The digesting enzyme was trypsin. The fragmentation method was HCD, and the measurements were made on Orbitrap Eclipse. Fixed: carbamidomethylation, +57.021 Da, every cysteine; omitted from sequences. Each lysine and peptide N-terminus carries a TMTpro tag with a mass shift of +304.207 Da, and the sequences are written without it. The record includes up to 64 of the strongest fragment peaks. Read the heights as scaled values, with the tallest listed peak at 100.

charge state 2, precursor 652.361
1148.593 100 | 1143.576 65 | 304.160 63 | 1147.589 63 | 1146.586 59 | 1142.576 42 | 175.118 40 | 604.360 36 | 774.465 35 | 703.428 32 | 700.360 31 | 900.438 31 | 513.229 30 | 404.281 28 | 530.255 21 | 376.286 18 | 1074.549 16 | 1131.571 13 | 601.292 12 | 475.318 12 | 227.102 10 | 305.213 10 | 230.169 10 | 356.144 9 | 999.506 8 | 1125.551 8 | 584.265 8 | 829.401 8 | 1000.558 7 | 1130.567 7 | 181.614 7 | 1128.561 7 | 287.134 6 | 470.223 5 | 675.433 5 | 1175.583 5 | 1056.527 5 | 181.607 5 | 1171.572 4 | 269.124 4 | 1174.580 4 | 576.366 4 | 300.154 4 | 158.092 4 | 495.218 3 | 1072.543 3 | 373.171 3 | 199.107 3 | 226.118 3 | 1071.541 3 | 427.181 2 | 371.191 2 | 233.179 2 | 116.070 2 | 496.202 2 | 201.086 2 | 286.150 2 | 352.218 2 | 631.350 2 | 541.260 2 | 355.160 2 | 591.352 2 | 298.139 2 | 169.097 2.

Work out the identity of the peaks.
175.118 y1 +R | 304.160 y2 +E | 530.255 y4 +PE | 601.292 y5 +A | 700.360 y6 +V | 829.401 y7 +E | 900.438 y8 +A | 404.281 b1 +V | 475.318 b2 +A | 604.360 b3 +E | 703.428 b4 +V | 774.465 b5 +A | 1000.558 b7 +PE | 158.092 y1-NH3 | 286.150 y2-H2O | 287.134 y2-NH3 | 513.229 y4-NH3 | 584.265 y5-NH3 | 376.286 a1 | 576.366 a3 | 675.433 a4 | 169.097 int AP | 199.107 int PE-CO | 201.086 int AE | 227.102 int PE | 298.139 int APE | 300.154 int AEV | 356.144 int PEE | 371.191 int AEVA | 427.181 int APEE | 305.213 intact tag

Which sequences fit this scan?
VAEVAPEER
Conf.: very strong

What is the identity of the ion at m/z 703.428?
What appears at m/z 703.428 is b4, namely the first 4 residues (VAEV), charge 1+.

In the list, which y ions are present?
y1, y2, y4, y5, y6, y7 and y8.